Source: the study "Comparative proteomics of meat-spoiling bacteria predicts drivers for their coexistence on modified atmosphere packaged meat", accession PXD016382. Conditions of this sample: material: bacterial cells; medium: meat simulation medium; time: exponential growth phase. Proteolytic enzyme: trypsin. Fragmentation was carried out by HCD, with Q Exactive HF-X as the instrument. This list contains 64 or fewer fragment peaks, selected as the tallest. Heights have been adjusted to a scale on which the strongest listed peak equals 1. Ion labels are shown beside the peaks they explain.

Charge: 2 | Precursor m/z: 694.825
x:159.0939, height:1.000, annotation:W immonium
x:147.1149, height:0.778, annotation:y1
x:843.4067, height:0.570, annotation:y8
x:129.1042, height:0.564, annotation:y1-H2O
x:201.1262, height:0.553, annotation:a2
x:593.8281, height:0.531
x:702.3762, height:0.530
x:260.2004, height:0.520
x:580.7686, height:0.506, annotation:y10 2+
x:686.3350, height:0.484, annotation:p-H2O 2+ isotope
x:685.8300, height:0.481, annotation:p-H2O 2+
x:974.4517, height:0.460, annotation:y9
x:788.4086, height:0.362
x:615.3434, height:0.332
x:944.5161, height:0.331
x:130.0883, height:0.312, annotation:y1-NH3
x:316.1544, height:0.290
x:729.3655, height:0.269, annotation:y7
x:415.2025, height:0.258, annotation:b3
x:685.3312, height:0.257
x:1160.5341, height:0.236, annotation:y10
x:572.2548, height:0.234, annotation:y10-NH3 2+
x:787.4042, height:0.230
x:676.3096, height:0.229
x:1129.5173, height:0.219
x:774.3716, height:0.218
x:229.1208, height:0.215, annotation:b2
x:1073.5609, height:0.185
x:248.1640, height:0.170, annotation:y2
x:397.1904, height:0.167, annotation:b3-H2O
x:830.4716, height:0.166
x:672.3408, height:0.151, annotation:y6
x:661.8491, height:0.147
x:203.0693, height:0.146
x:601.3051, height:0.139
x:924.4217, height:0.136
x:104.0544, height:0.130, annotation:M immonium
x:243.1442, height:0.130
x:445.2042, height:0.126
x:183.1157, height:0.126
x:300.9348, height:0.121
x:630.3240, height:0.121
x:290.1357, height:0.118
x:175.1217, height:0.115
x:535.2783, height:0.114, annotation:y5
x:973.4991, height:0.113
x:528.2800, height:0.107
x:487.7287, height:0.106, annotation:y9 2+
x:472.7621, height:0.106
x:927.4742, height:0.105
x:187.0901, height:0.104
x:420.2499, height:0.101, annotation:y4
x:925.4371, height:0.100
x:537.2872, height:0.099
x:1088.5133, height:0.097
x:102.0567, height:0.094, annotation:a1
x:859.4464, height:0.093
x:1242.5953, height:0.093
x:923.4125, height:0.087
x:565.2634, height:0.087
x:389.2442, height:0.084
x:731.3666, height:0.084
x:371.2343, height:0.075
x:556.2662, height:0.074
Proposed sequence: EVWMNGHDATTK, 99%
Molecular formula: C59H89N17O20S
Intensity explained: 52%
Order not fixed by the main ion series: E1-V2, A9-T10